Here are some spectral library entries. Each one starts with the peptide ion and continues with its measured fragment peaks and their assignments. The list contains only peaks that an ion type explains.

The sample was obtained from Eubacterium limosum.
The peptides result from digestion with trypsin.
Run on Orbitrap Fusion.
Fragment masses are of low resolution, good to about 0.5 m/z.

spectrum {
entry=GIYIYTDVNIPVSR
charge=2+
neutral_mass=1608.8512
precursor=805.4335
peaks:
> 458.27 : 100 "y4"
> 459.25 : 20 "y4 isotope"
> 571.52 : 7 "y5"
> 685.45 : 11 "y6"
> 784.41 : 21 "y7"
> 785.58 : 8 "y7 isotope"
> 796.72 : 13 "prec-H2O^2"
> 899.62 : 14 "y8"
> 1000.58 : 7 "y9"
> 1039.64 : 6 "b9"
> 1135.62 : 15 "b10-NH3"
> 1136.65 : 7 "b10-NH3 isotope"
> 1152.66 : 77 "b10"
> 1153.63 : 45 "b10 isotope"
> 1163.66 : 9 "y10"
> 1164.69 : 6 "y10 isotope"
}
Conf.: very high

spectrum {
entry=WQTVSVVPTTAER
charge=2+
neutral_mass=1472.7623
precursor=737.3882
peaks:
> 315.24 : 15 "b2"
> 497.27 : 22 "b4-H2O"
> 674.40 : 100 "y6"
> 675.55 : 12 "y6 isotope"
> 728.22 : 51 "prec-H2O^2"
> 756.44 : 14 "y7-NH3"
> 773.51 : 61 "y7"
> 774.41 : 14 "y7 isotope"
> 800.60 : 9 "b7"
> 872.58 : 11 "y8"
> 959.52 : 48 "y9"
> 960.50 : 27 "y9 isotope"
> 1058.60 : 11 "y10"
> 1159.70 : 47 "y11"
> 1160.79 : 13 "y11 isotope"
}
Conf.: very high